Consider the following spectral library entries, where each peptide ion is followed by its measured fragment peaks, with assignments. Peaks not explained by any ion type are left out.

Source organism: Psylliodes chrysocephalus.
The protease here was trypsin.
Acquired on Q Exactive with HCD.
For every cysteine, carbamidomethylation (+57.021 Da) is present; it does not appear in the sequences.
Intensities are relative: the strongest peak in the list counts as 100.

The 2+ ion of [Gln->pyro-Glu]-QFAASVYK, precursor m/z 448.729
72.081 = 40 "immonium V"
84.045 = 21 "a1"
84.081 = 17 "immonium K-NH3"
115.087 = 13 "internal AA-CO"
120.081 = 60 "immonium F"
129.102 = 30 "y1-H2O"
130.087 = 21 "y1-NH3"
136.076 = 23 "immonium Y"
143.082 = 13 "internal AA"
147.113 = 55 "y1"
187.108 = 9 "internal SV"
231.113 = 100 "a2"
259.108 = 21 "b2"
292.167 = 8 "y2-H2O"
302.150 = 24 "a3"
310.176 = 67 "y2"
330.145 = 50 "b3"
409.244 = 15 "y3"
470.201 = 8 "b5-H2O"
496.276 = 67 "y4"
567.313 = 41 "y5"
638.351 = 24 "y6"
Match probability: 0.99

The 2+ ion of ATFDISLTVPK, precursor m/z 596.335
84.081 = 5 "immonium K-NH3"
86.097 = 38 "immonium L/I"
120.081 = 100 "immonium F"
129.102 = 10 "y1-H2O"
130.086 = 4 "y1-NH3"
145.097 = 44 "a2"
147.113 = 11 "y1"
155.081 = 7 "b2-H2O"
173.092 = 47 "b2"
197.128 = 5 "internal VP"
201.123 = 8 "internal IS"
215.139 = 11 "internal LT"
221.128 = 19 "internal TF-CO"
226.155 = 11 "y2-H2O"
231.112 = 4 "internal TF-H2O"
235.107 = 9 "internal FD-CO"
244.165 = 92 "y2"
249.123 = 6 "internal TF"
263.102 = 22 "internal FD"
343.233 = 12 "y3"
364.150 = 11 "internal TFD"
417.176 = 4 "b4-H2O"
435.186 = 14 "b4"
444.281 = 9 "y4"
557.366 = 8 "y5"
644.398 = 35 "y6"
757.481 = 23 "y7"
872.507 = 29 "y8"
1019.578 = 18 "y9"
Match probability: 0.99

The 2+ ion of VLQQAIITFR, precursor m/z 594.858
84.045 = 21 "immonium Q-NH3"
86.097 = 69 "immonium L/I"
101.071 = 60 "immonium Q"
120.081 = 12 "immonium F"
175.119 = 28 "y1"
185.165 = 100 "a2"
199.181 = 13 "internal II-CO"
213.160 = 49 "b2"
227.175 = 5 "internal II"
242.150 = 24 "internal LQ"
257.124 = 22 "internal QQ"
322.187 = 11 "y2"
328.162 = 7 "internal QQA"
341.218 = 23 "b3"
370.208 = 7 "internal LQQ"
406.207 = 6 "y3-NH3"
423.235 = 47 "y3"
441.247 = 6 "internal LQQA"
469.279 = 5 "b4"
479.777 = 88 "y8-H2O^2"
536.319 = 70 "y4"
536.809 = 5 "y9-NH3^2"
540.318 = 7 "b5"
649.404 = 54 "y5"
720.440 = 77 "y6"
831.474 = 11 "y7-NH3"
848.499 = 94 "y7"
959.533 = 20 "y8-NH3"
976.558 = 61 "y8"
Match probability: 0.99

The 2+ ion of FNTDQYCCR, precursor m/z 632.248
101.071 = 8 "immonium Q"
120.081 = 100 "immonium F"
158.092 = 5 "y1-NH3"
175.119 = 21 "y1"
216.097 = 8 "internal NT"
234.124 = 9 "a2"
245.092 = 24 "b2-NH3"
262.119 = 46 "b2"
335.149 = 14 "y2"
363.165 = 6 "b3"
492.684 = 5 "y7-H2O^2"
495.180 = 32 "y3"
549.710 = 11 "y8-H2O^2"
658.243 = 44 "y4"
769.277 = 11 "y5-NH3"
786.301 = 40 "y5"
901.331 = 32 "y6"
1002.376 = 48 "y7"
1099.395 = 5 "y8-NH3"
1116.411 = 11 "y8"
Match probability: 0.99